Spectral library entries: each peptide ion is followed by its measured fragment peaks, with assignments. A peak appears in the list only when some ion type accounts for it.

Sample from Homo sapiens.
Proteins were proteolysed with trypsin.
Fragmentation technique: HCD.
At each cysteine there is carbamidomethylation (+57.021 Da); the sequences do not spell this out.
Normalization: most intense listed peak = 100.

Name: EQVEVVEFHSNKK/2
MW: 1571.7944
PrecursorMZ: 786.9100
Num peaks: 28
129.103 13 y1-H2O
147.113 7 y1
229.120 37 internal-VE
240.099 79 b2-H2O
241.082 15 b2-NH3
258.110 82 b2
328.188 17 internal-VEV
339.168 57 b3-H2O
357.179 33 b3
389.250 15 y3
468.211 52 b4-H2O
476.286 37 y4
486.222 21 b4
544.299 7 y9²⁺
567.279 29 b5-H2O
585.290 7 b5
608.823 19 y10²⁺
613.344 32 y5
658.356 33 y11²⁺
713.858 11 b12²⁺
760.409 39 y6
777.902 84 parent-H2O²⁺
778.402 100 parent-NH3²⁺
889.458 68 y7
988.527 97 y8
1087.592 57 y9
1216.633 67 y10
1315.713 49 y11
ID confidence: 99%

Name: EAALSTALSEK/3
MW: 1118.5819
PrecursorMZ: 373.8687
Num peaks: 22
129.103 23 y1-H2O
130.087 16 y1-NH3
143.082 11 internal-AA
147.113 26 y1
157.134 39 internal-AL-CO
173.092 14 a2
183.077 21 b2-H2O
185.129 16 internal-AL
201.088 11 b2
254.114 13 b3-H2O
258.145 10 y2-H2O
265.153 12 y5-H2O²⁺
272.125 24 b3
276.155 10 y2
345.177 21 y3-H2O
363.188 33 y3
367.198 17 b4-H2O
385.208 10 b4
458.262 100 y4-H2O
476.272 23 y4
529.299 48 y5-H2O
547.310 29 y5
ID confidence: 99%

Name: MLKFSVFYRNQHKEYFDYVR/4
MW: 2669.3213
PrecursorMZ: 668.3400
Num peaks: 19
110.072 26 imm. H
120.081 42 imm. F
136.076 27 imm. Y
175.119 26 y1
217.138 100 a2
437.254 56 y3
552.279 33 y4
560.276 25 y8²⁺
560.637 12 b13³⁺
607.308 29 y18⁴⁺
699.349 41 y5
717.681 45 y16³⁺
766.710 90 y17³⁺
809.410 90 y18³⁺
862.416 75 y6
991.456 75 y7
1076.025 31 y16²⁺
1119.547 22 y8
1149.559 29 y17²⁺
ID confidence: 99%

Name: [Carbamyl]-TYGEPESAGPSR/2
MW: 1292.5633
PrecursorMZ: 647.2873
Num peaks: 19
102.055 4 imm. E
136.076 33 imm. Y
145.061 4 b1
187.071 4 internal-GE
221.092 8 internal-YG
227.102 4 internal-EP
290.113 17 b2-H2O
308.124 5 b2
350.135 15 internal-YGE
365.145 20 b3
400.698 13 y8²⁺
416.226 9 y4
487.263 4 y5
574.294 13 y6
703.343 3 y7
783.368 4 y8-NH3
800.390 100 y8
929.439 5 y9
986.455 19 y10
ID confidence: 99%

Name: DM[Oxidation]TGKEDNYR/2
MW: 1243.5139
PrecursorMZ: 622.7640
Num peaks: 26
175.119 30 y1
186.124 15 internal-GK
199.071 19 b2-CH4SO
263.069 42 b2
287.171 7 internal-TGK
300.119 10 b3-CH4SO
338.182 11 y2
346.106 6 b3-H2O
364.117 8 b3
412.698 13 y6²⁺
441.208 25 y7²⁺
452.225 51 y3
482.727 26 y8-H2O²⁺
491.732 44 y8²⁺
533.251 29 y9-CH4SO²⁺
565.251 15 y9²⁺
567.251 39 y4
590.764 75 parent-CH4SO²⁺
613.759 9 parent-H2O²⁺
696.294 98 y5
824.389 41 y6
864.383 8 y7-NH3
881.410 100 y7
964.447 6 y8-H2O
965.439 6 y8-NH3
982.458 71 y8
ID confidence: 99%